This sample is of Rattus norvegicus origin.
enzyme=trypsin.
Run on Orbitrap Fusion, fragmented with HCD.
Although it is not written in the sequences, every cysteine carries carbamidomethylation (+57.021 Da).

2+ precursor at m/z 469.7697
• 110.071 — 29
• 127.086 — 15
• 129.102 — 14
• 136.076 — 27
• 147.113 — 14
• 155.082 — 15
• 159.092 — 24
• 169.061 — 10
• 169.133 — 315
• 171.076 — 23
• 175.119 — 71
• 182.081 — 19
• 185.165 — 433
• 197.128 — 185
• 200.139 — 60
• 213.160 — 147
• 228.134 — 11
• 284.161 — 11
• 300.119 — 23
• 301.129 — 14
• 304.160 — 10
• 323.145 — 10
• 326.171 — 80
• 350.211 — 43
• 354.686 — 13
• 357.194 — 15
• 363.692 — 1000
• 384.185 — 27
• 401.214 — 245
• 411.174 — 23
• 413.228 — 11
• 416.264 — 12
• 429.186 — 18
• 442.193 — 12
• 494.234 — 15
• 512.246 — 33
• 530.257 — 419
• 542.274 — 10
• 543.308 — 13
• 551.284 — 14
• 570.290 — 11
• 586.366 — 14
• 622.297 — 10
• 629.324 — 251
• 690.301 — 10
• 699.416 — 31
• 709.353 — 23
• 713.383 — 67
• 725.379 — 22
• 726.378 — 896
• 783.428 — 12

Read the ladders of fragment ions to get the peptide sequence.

From precursor m/z 469.7697 and charge 2+, the neutral mass comes to 937.525 Da.

Stepping through the y ions from the C-terminus, beginning from water plus a proton (19.018):
y1 175.119: +156.101 = R
y2 304.160: +129.041 = E
y3 401.214: +97.054 = P
y4 530.257: +129.043 = E
y5 629.324: +99.067 = V
y6 726.378: +97.054 = P
Spacing between the final y ion and MH+: 212.15 = a mass that would fit L/I + V

The steps fix [gap 212.15]PVEPER, where a mass stands for residues that they leave open.

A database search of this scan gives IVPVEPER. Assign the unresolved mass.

IV weighs 212.152, for the gap of 212.15.
Total: 937.523 Da calculated, 937.525 Da from the precursor.

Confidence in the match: near certain
What each peak is:
  169.13 internal VP-28
  175.12 y1
  185.17 a2
  197.13 internal VP
  213.16 b2
  304.16 y2
  326.17 internal PVE
  354.69 y6-18^2
  363.69 y6^2
  384.19 y3-17
  401.21 y3
  413.23 y7^2
  512.25 y4-18
  530.26 y4
  629.32 y5
  709.35 y6-17
  726.38 y6